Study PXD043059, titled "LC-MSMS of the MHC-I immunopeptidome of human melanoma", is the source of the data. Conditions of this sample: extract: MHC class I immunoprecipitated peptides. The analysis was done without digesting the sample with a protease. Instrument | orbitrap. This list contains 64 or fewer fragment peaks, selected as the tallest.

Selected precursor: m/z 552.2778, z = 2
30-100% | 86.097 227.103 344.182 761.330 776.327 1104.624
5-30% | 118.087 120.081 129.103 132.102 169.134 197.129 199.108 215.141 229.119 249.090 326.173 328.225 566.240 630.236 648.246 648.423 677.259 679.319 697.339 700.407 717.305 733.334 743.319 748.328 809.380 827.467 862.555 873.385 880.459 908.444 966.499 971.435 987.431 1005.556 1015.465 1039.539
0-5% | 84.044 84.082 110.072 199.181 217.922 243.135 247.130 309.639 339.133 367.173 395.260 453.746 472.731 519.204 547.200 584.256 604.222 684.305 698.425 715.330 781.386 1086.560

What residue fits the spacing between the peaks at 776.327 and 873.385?
With a residue mass of 97.053, proline (P) matches the gap of 97.058.

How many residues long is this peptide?
Its length is 9 residues.

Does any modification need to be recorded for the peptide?
Yes, specifically oxidation on M1.

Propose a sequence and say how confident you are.
M(+15.99)EEDRVPVI (90%)

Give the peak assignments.
132.102 is y1, 328.225 is y3, 698.425 is y6, 827.467 is y7, 677.259 is b5, 339.133 is b5^2, 776.327 is b6, 873.385 is b7, 809.380 is b7-CH4SO, 249.090 is a2, 748.328 is a6, 84.044 is Imm-E-H2O, 86.097 is Imm-L/I

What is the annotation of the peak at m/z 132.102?
Assignment for m/z 132.102: y1, i.e. the last residue (I), charge 1+.

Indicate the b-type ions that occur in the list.
b5, b6 and b7.

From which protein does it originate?
Repressor of RNA polymerase III transcription MAF1 homolog (MAF1, Q9H063), residues 246 to 254.

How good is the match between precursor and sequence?
The computed m/z is 552.2737; the error is therefore +7.4 ppm.